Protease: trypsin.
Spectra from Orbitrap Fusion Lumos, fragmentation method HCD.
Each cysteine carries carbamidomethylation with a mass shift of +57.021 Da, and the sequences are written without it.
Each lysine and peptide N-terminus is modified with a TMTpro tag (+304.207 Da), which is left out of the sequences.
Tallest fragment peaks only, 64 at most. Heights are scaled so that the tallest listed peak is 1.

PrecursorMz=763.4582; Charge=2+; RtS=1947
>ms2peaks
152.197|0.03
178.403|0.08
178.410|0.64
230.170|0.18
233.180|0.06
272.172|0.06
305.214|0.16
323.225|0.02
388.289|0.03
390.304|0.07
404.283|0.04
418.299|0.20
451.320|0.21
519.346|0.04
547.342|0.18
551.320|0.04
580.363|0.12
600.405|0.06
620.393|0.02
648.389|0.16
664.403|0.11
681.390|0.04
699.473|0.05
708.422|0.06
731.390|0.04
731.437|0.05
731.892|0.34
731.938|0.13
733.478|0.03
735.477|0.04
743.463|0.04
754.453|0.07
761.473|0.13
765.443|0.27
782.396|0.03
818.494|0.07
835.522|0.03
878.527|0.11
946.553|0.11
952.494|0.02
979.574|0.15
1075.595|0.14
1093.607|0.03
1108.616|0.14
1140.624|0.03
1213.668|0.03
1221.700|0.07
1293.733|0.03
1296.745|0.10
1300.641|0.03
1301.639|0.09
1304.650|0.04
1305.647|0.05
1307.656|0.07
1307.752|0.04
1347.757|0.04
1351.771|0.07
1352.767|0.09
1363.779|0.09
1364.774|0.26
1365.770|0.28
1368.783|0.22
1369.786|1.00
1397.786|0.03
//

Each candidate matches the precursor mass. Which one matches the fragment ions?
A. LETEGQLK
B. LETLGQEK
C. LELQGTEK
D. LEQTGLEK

Best fit: B
Match counts for b and y ions: 8 for A, 14 for B, 8 for C and 8 for D.

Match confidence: 99%
What each peak is: 451.32 is y1 +K | 580.36 is y2 +E | 708.42 is y3 +Q | 765.44 is y4 +G | 878.53 is y5 +L | 979.57 is y6 +T | 1108.62 is y7 +E | 418.30 is b1 +L | 547.34 is b2 +E | 648.39 is b3 +T | 761.47 is b4 +L | 818.49 is b5 +G | 946.55 is b6 +Q | 1075.60 is b7 +E | 743.46 is b4-18 | 390.30 is a1 | 519.35 is a2 | 620.39 is a3 | 733.48 is a4 | 754.45 is p-18^2+ | 305.21 is cleaved tag